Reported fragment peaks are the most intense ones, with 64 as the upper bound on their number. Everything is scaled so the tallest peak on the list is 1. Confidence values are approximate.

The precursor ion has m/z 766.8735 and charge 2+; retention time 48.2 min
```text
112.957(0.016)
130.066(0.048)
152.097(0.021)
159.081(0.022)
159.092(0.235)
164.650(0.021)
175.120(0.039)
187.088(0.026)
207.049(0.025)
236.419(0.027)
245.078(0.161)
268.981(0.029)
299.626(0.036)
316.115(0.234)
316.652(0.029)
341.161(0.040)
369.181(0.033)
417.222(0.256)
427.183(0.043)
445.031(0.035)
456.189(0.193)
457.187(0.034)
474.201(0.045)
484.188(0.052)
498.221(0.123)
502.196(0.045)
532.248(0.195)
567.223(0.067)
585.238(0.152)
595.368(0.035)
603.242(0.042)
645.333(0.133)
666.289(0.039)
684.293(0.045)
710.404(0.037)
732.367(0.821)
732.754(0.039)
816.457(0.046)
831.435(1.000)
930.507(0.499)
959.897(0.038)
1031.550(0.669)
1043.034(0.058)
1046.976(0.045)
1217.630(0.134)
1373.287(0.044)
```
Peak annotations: 159.092 [imm W], 175.120 [y1], 245.078 [b2], 316.115 [b3], 417.222 [y3], 474.201 [a4], 484.188 [b4-H2O], 502.196 [b4], 532.248 [y4], 585.238 [b5-H2O], 603.242 [b5], 645.333 [y5], 732.367 [y6], 831.435 [y7], 930.507 [y8], 1031.550 [y9], 1217.630 [y10]
Peptide candidates:
1. EDAWTVVSLDNQR 99%
PTMs: none; Calculated monoisotopic mass: 1531.7267 Da; Cleavages seen: 10 of 12; Taxon: Homo sapiens

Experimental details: Material from Homo sapiens was analysed. Which fragmentation method? HCD.